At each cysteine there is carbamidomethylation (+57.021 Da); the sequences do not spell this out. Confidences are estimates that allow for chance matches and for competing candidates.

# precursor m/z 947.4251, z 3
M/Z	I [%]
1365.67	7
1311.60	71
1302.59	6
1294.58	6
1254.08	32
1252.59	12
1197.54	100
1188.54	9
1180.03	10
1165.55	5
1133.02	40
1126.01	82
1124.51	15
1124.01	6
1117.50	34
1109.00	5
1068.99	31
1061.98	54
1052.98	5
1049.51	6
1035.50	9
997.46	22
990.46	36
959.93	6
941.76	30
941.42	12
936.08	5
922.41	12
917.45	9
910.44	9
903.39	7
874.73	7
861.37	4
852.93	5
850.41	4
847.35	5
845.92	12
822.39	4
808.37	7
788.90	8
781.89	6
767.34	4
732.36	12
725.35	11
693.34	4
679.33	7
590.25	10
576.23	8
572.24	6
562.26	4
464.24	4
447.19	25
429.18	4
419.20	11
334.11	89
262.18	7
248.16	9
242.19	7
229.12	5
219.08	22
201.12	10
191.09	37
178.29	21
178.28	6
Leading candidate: SMDLE[Methyl]QECEQLRE[Methyl]ELNETNSETK (unlikely); alternatively SMDLE[Methyl]QECEQLREE[Methyl]LNETNSETK (unlikely); alternatively SMDLE[Methyl]QECE[Methyl]QLREELNETNSETK (unlikely); alternatively SMDLE[Methyl]QE[Methyl]CEQLREELNETNSETK (unlikely)
Peaks accounted for for the first candidate: 191.09: a2 | 201.12: int DL-CO | 219.08: b2 | 229.12: int DL | 248.16: y2 | 334.11: b3 | 419.20: a4 | 429.18: b4-H2O | 447.19: b4 | 464.24: y4 | 562.26: a5 | 572.24: b5-H2O | 590.25: b5 | 679.33: y6 | 732.36: y12^2+ | 767.34: b12^2+ | 788.90: y13^2+ | 808.37: y7 | 847.35: b7 | 852.93: y14^2+ | 874.73: y21^3+ | 903.39: b14^2+ | 917.45: y15^2+ | 922.41: y8 | 941.42: parent-H2O^3+ | 941.76: parent-NH3^3+ | 959.93: b15^2+ | 997.46: y16^2+ | 1035.50: y9 | 1052.98: y17-H2O^2+ | 1061.98: y17^2+ | 1117.50: y18-NH3^2+ | 1126.01: y18^2+ | 1180.03: b19-H2O^2+ | 1188.54: y19-H2O^2+ | 1197.54: y19^2+ | 1254.08: y20^2+ | 1302.59: y21-H2O^2+ | 1311.60: y21^2+

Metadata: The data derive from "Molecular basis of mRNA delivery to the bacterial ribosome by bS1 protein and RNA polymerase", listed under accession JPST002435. Source organism: Escherichia coli. Digestion: trypsin. The instrument in this experiment was Orbitrap Fusion Lumos; ions were fragmented by HCD.